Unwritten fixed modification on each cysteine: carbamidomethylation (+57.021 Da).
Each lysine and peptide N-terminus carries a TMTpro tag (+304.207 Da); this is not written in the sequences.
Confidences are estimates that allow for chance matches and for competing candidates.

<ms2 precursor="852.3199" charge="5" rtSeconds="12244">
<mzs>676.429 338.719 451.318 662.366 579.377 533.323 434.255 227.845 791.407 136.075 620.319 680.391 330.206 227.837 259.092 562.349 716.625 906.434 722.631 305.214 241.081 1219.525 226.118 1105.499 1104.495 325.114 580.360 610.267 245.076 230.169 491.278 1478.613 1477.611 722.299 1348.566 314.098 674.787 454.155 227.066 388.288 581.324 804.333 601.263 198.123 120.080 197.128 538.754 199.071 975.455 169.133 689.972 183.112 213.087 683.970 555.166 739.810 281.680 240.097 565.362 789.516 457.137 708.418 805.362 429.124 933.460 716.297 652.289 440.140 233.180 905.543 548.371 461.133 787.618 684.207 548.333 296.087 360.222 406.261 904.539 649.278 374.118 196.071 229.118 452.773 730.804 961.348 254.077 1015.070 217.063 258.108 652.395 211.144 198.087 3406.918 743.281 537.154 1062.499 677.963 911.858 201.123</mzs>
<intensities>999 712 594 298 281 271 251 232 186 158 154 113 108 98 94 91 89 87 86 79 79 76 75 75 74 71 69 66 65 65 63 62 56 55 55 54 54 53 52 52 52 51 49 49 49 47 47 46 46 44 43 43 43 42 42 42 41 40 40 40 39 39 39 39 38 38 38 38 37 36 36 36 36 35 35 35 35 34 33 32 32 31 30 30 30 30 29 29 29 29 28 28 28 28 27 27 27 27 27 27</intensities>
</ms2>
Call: EVEEDS(ph)EDEEM(ox)S(ph)EDEEDDS(ph)S(ph)GEEVVIPQK
Certainty: 98%
Other possibilities: n/a
Monoisotopic mass: 4256.5740 Da; Backbone bonds with an ion: 9 of 28; Protein: Nucleolin (NCL, P19338); Order not fixed by the main ion series: S6-V25
Peak annotations:
198.123	int. PQ-CO
201.123	int. VE-CO
211.144	int. IP
226.118	int. PQ
227.066	int. ED-H2O
229.118	int. VE
241.081	int. EE-H2O
245.076	int. ED
259.092	int. EE
281.680	y2-NH3++
305.214	tag ion
330.206	y3-NH3++
338.719	y3++
374.118	int. EED
406.261	a1
434.255	b1
451.318	y1
533.323	b2
562.349	y2-NH3
579.377	y2
662.366	b3
676.429	y3
789.516	y4
791.407	b4
906.434	b5
975.455	b6-H3PO4
1104.495	b7-H3PO4
1105.499	b7-H3PO4 isotope
1219.525	b8-H3PO4
1348.566	b9-H3PO4
1477.611	b10-H3PO4
1478.613	b10-H3PO4 isotope

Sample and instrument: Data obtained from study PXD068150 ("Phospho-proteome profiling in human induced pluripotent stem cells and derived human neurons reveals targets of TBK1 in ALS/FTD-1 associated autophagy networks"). The sample comes from Homo sapiens. Experimental condition: method: TMTpro 18-plex, Orbitrap HCD MS2. Digest: trypsin. MS/MS fragmentation: HCD.